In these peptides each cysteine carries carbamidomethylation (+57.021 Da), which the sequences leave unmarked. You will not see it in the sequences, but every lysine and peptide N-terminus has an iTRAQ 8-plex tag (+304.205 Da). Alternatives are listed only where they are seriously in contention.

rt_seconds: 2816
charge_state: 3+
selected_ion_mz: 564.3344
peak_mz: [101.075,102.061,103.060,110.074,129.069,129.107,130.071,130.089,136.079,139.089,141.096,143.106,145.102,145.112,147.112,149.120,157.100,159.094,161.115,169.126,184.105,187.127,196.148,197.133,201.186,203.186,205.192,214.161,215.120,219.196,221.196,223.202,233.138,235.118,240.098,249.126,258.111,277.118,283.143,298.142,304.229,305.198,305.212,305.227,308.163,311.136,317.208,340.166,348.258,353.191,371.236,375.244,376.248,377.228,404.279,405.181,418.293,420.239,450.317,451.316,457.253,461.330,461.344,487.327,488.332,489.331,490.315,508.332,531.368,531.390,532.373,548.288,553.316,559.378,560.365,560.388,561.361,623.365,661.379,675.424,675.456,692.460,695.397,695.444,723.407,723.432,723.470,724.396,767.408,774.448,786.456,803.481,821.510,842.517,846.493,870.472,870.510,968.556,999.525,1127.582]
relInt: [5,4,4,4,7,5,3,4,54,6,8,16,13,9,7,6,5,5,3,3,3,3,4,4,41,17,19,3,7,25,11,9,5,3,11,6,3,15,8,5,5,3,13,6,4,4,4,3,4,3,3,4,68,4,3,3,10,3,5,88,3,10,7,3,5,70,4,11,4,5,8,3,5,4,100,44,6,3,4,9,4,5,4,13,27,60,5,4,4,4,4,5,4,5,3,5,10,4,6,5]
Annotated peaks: {"451.316": "y1", "692.460": "y3", "821.510": "y4", "968.556": "y5", "376.248": "b1", "489.331": "b2", "560.365": "b3", "723.432": "b4", "870.510": "b5", "999.525": "b6", "1127.582": "b7", "675.424": "y3-NH3", "803.481": "y4-H2O", "348.258": "a1", "461.344": "a2", "532.373": "a3", "277.118": "int FE", "283.143": "int YF-CO", "311.136": "int YF", "305.212": "whole tag"}
Candidate peptides:
  ALAYFEQLK (confidence 0.99)
Calculated mass: 1689.9915 Da | Precursor error: -6.0 ppm | Explained intensity: 45% | Backbone bonds with an ion: 8 of 8 | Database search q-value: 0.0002 | Protein match: Exportin-T (XPOT, A0ABI7XVN6) | Species: Felis catus | Order not shown by the fragments: none

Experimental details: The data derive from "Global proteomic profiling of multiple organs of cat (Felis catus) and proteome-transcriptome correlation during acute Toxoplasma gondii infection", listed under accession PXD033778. The sample was obtained from Felis catus. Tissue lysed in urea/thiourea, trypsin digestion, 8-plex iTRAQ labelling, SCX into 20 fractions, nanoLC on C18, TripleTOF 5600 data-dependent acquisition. Sample details: time: 7 days post-infection. The protease here was trypsin. The measurements were made on TripleTOF 5600.